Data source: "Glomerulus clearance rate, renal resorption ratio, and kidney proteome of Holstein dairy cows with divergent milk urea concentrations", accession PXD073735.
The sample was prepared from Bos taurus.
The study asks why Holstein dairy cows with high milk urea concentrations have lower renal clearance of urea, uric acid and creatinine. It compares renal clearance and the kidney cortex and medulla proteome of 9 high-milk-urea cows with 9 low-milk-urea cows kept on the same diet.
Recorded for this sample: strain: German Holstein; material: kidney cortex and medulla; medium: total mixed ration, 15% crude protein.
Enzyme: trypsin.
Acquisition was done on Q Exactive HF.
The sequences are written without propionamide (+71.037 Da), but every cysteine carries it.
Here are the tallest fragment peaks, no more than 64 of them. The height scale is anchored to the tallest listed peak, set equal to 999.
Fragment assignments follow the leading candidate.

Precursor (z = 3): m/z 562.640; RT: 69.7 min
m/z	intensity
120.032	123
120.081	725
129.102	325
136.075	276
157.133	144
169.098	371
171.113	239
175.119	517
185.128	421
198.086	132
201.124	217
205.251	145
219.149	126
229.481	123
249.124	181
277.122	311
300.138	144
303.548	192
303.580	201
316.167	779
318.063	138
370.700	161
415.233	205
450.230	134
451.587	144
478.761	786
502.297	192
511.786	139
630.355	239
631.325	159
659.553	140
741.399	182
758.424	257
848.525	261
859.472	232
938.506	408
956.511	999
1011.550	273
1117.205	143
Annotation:
y8 956.511
y8^2+ 478.761
b3 316.167
imm F 120.081
y1 175.119
b2 185.128
y8-H2O 938.506
internal PA 169.098
y6 758.424
y5 630.355
y7 859.472
internal PAFV 415.233
y4 502.297
y6-NH3 741.399
y6-H2O^2+ 370.700
b6 631.325
internal AMP 300.138
a2 157.133
Potential peptides:
* IAMPAFVPTQQDVLR, 0.99
Formula: C76H124N20O21S
Monoisotopic mass: 1684.8971 Da
Cleavages seen: 9 of 14
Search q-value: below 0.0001
Protein's organism: Bos taurus
Measured neutral mass: 1684.898 Da
Stretches of unproven order: I1-A2, P4-F6, D12-L14